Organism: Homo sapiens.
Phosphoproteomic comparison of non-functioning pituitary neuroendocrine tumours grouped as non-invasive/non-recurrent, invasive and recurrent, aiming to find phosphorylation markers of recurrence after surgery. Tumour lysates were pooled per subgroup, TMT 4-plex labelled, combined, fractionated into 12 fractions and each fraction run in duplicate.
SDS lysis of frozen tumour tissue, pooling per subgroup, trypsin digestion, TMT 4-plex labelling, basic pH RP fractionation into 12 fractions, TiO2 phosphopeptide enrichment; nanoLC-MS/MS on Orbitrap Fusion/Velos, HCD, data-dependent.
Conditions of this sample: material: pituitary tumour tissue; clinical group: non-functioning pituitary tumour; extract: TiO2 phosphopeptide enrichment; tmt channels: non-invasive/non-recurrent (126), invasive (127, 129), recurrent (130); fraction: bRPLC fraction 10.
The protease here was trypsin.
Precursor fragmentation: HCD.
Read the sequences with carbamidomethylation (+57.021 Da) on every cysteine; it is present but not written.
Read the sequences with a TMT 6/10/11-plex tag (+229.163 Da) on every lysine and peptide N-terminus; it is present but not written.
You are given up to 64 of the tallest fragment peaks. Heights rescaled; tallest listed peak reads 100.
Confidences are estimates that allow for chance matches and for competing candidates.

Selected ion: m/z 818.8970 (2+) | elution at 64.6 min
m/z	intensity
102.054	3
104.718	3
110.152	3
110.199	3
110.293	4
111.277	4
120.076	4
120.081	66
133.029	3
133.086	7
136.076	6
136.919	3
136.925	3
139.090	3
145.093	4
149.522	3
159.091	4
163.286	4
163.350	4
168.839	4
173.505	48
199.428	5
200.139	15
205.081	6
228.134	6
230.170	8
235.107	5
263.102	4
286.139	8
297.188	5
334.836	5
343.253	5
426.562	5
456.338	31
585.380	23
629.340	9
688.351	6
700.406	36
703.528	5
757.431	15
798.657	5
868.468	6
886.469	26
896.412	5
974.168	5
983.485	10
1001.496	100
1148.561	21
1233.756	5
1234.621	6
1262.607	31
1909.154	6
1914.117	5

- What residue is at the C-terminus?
  Residue: alanine (A).

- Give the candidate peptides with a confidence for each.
  1. LLEDGEDFNLGDA - high

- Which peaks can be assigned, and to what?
  - 1001.50: b(7)
- 120.08: Imm-F
- 700.41: b(4)
- 456.34: b(2)
- 1262.61: b(9)
- 886.47: b(6)
- 585.38: b(3)
- 1148.56: b(8)
- 200.14: internal NL-CO
- 757.43: b(5)
- 983.49: b(7)-H2O
- 286.14: internal LGD
- 230.17: whole tag
- 205.08: y(2)
- 228.13: internal NL
- 235.11: internal DF-CO
- 343.25: b(1)
- 263.10: internal DF
- 102.05: Imm-E

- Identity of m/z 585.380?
  m/z 585.380 corresponds to b(3), i.e. the first 3 residues (LLE), charge 1+.